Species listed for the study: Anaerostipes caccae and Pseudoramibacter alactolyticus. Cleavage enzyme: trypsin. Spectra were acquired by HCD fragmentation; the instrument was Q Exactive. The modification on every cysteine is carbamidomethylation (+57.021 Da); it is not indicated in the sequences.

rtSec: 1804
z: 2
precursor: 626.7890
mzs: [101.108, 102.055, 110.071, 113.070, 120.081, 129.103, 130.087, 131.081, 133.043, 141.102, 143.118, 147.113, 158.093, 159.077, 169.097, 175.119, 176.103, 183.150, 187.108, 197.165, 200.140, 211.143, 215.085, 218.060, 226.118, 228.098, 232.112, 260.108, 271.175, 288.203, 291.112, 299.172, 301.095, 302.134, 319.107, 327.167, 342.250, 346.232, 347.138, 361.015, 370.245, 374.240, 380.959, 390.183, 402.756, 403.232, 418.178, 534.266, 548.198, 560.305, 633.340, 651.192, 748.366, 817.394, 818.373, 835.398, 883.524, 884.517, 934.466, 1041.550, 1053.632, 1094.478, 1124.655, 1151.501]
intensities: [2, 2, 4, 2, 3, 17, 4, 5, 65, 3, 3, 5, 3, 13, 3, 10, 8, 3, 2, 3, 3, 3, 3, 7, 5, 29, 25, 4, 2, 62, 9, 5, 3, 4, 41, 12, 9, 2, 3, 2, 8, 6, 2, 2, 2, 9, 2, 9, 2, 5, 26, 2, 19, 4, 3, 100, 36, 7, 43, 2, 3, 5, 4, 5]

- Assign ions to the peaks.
  - y1, 175.12
- y2, 288.20
- y3, 403.23
- y4, 534.27
- y5, 633.34
- y6, 748.37
- y7, 835.40
- y8, 934.47
- b2, 159.08
- b3, 319.11
- b4, 418.18
- y1-NH3, 158.09
- y2-NH3, 271.18
- y7-H2O, 817.39
- y7-NH3, 818.37
- b3-H2O, 301.10
- a2, 131.08
- a3, 291.11
- a4, 390.18
- int VS-H2O, 169.10
- int VS, 187.11
- int GC, 218.06
- int CV-CO, 232.11
- int CV, 260.11
- int VSD, 302.13
- int CVS, 347.14
- Imm-C(cam), 133.04

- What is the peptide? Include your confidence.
  - TGCVSDVMDLR: confident, 99%
Further peaks fit a co-eluting peptide: KAGIPIIADGGIK (2+, m/z 626.89): y1 147.11, b2 200.14, b4 370.25, y4 374.24, y6 560.31, y9 883.52, y11 1053.63